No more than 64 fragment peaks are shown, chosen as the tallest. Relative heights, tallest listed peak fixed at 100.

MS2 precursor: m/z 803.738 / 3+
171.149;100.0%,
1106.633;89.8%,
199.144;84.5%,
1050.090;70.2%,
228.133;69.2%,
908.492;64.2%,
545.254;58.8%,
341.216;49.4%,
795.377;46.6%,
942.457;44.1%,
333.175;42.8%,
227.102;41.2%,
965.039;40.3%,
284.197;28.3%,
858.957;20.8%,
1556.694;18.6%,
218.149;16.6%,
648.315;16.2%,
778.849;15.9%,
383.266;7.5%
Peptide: INLLGLTQPEMEQFFDSIGEK
Posterior probability: 90%
PTMs: none; Explained intensity: 36%; Species: Pseudomonas putida
Identified fragments:
228.133  b2
341.216  b3
795.377  y7
942.457  y8
333.175  y3
284.197  int(LLG)
1556.694  y13
648.315  y6
778.849  y13++

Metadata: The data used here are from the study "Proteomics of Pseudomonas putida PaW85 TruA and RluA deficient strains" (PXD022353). The sample derives from Pseudomonas putida KT2440. The study asks how loss of the tRNA pseudouridine synthases TruA or RluA changes the proteome of Pseudomonas putida, in relation to an elevated mutation frequency. Wild-type, truA deletion and rluA deletion strains were grown in three independent cultures each to mid-log phase and compared by label-free whole-cell proteomics. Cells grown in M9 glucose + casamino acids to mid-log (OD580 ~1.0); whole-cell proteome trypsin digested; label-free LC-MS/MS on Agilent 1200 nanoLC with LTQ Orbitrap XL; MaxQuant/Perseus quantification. Conditions of this sample: strain: PaW85 (KT2440 isogenic); material: whole cells; genotype: truA deletion; medium: M9 glucose + casamino acids; time: mid-log phase. enzyme=trypsin. Tandem mass spectra were obtained on LTQ Orbitrap XL.